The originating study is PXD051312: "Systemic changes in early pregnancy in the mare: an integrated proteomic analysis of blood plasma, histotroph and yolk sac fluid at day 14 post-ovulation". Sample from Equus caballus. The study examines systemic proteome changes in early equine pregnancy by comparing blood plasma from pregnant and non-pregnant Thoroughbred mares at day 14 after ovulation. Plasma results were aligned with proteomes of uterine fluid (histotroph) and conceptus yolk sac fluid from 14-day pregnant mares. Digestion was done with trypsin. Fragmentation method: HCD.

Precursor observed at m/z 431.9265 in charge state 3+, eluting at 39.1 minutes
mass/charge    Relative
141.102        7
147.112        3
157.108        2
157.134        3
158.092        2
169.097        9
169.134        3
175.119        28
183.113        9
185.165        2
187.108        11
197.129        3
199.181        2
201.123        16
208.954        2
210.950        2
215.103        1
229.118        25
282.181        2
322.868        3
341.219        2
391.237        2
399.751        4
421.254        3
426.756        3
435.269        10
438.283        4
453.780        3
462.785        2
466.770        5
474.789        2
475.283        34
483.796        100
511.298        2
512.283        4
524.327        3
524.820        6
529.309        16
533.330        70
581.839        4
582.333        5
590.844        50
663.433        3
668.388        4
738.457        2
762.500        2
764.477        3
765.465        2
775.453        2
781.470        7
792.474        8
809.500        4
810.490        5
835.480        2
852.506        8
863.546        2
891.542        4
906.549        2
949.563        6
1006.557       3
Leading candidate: IDVPALRPKER
Chance of being right: 0.99
Runners-up: none in contention
Modifications: none; Molecular formula: C57H100N18O16; Mass error: +0.9 ppm; Share of listed intensity explained: 86%; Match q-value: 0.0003; Source protein: protein-glutamine gamma-glutamyltransferase (TGM3, F6YMM5)
Peak annotations: 175.119 [y1] | 529.309 [y4] | 399.751 [y6²⁺] | 435.269 [y7²⁺] | 483.796 [y8²⁺] | 322.868 [y8³⁺] | 533.330 [y9²⁺] | 590.844 [y10²⁺] | 229.118 [b2] | 765.465 [b7] | 157.108 [y1-H2O] | 158.092 [y1-NH3] | 511.298 [y4-H2O] | 512.283 [y4-NH3] | 668.388 [y5-NH3] | 781.470 [y6-NH3] | 391.237 [y6-NH3²⁺] | 852.506 [y7-NH3] | 426.756 [y7-NH3²⁺] | 949.563 [y8-NH3] | 474.789 [y8-H2O²⁺] | 475.283 [y8-NH3²⁺] | 524.327 [y9-H2O²⁺] | 524.820 [y9-NH3²⁺] | 581.839 [y10-H2O²⁺] | 582.333 [y10-NH3²⁺] | 201.123 [a2] | 141.102 [PA-CO internal] | 169.097 [PA internal] | 169.134 [VP-CO internal] | 187.108 [DV-CO internal] | 197.129 [VP internal] | 215.103 [DV internal] | 282.181 [PAL internal] | 438.283 [PALR internal] | 663.433 [PALRPK internal]